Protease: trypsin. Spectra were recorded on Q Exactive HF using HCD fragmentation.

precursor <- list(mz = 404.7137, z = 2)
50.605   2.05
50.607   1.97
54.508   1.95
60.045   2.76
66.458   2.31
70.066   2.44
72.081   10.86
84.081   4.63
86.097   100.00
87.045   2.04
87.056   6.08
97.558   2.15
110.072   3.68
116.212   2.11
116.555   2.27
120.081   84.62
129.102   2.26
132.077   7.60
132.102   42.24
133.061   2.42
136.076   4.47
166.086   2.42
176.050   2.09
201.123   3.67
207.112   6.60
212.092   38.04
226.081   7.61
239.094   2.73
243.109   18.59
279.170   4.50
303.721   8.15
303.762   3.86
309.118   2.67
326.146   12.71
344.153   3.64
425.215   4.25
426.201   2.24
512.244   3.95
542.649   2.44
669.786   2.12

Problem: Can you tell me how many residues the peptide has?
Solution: Residues: 7.

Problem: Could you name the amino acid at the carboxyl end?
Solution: L/I, that is, leucine or isoleucine.

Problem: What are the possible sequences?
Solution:
* NQTVSFL - highly likely, 85%

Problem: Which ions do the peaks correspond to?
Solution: 60.045 Imm-S, 72.081 Imm-V, 86.097 Imm-L/I, 87.056 a1, 120.081 Imm-F, 132.102 y1, 201.123 internal TV, 226.081 b2-NH3, 243.109 b2, 279.170 y2, 326.146 b3-H2O, 344.153 b3, 425.215 b4-H2O, 426.201 b4-NH3, 512.244 b5-H2O

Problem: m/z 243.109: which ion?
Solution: What appears at m/z 243.109 is b2, namely the first 2 residues (NQ), charge 1+.

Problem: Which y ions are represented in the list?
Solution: y1 and y2.